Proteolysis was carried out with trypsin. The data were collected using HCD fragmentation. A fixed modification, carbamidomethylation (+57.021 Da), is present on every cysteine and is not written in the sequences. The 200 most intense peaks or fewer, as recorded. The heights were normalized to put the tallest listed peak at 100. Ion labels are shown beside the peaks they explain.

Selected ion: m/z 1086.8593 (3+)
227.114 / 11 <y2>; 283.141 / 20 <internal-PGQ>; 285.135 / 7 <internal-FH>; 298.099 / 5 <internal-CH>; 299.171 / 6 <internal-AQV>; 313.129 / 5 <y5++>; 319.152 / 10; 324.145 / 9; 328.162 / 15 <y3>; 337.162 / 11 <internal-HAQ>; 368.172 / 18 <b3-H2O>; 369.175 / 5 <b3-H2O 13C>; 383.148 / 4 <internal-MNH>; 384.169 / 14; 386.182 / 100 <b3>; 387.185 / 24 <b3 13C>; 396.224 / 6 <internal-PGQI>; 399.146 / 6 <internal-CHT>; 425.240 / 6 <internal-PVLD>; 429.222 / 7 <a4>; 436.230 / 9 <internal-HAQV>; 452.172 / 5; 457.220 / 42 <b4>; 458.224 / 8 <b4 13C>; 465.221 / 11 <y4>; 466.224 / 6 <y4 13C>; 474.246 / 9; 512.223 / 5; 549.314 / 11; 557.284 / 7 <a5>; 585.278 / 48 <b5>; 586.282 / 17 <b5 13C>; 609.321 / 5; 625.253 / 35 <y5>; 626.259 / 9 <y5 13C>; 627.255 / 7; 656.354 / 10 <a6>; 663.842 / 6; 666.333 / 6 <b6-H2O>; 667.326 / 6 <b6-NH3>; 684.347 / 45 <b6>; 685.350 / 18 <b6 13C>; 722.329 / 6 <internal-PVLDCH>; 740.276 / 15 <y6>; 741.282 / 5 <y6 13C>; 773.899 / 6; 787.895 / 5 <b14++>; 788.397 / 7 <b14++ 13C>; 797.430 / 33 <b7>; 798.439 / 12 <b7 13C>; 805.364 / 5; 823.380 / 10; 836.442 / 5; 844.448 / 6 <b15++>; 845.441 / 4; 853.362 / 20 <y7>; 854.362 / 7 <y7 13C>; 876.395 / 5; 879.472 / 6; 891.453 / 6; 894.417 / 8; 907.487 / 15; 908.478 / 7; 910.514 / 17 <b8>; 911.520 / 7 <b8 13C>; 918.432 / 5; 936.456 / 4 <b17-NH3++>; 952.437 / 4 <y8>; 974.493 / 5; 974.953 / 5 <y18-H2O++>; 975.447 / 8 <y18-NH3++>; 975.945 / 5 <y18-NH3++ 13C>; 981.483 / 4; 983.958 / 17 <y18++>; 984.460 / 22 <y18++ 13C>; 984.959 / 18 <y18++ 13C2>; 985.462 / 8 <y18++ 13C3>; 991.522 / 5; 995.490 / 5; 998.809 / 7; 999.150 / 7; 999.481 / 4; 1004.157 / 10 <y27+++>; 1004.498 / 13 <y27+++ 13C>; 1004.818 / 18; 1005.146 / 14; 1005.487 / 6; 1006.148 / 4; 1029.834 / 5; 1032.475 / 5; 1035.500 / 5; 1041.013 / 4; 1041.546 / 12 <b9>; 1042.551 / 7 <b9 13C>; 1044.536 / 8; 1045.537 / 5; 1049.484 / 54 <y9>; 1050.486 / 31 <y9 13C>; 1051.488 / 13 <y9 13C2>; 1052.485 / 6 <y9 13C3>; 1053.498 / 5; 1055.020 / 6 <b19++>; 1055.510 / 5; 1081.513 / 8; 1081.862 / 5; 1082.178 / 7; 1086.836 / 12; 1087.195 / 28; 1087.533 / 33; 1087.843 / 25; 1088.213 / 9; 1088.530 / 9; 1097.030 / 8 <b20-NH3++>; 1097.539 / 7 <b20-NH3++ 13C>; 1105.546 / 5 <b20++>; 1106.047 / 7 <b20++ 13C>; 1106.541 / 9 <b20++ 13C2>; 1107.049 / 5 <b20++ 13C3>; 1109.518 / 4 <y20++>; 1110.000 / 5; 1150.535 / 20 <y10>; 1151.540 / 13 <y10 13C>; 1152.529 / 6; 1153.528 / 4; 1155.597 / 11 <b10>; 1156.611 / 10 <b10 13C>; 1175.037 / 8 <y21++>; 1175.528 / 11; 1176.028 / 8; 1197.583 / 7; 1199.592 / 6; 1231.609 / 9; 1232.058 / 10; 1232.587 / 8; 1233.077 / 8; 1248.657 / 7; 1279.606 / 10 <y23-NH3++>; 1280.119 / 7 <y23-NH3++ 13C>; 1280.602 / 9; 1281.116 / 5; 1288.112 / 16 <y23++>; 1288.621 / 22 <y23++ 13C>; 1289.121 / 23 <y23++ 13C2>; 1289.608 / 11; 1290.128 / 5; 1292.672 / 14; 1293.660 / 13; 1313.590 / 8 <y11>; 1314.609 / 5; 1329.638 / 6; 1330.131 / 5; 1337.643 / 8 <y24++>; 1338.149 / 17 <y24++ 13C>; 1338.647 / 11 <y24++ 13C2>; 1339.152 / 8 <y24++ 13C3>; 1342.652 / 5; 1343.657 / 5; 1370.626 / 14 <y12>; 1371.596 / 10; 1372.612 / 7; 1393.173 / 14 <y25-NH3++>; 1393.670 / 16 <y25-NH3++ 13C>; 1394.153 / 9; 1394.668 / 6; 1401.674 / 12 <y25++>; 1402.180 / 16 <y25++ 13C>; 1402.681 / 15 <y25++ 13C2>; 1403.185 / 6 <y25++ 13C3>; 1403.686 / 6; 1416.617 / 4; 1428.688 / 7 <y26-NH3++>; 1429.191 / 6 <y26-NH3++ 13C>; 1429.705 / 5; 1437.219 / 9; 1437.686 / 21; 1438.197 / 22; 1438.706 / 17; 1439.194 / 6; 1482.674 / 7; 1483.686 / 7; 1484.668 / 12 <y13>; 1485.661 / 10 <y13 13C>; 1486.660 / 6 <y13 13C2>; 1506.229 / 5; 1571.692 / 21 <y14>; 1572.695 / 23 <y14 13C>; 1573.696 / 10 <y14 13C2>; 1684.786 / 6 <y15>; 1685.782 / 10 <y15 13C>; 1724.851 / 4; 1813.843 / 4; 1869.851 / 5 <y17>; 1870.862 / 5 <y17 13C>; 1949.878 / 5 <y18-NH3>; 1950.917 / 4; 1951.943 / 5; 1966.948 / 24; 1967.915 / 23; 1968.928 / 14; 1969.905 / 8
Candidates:
1. TFHAQVIIMNHPGQISNGYTPVLDCHTAH [confident]
Modified residues: only the fixed ones
Formula: C143H216N42O42S2
Matched intensity: 63%
Bonds covered: 25 of 28
Neutral mass: 3257.556 Da
Stretches of unproven order: T1-F2, G13-Q14, A28-H29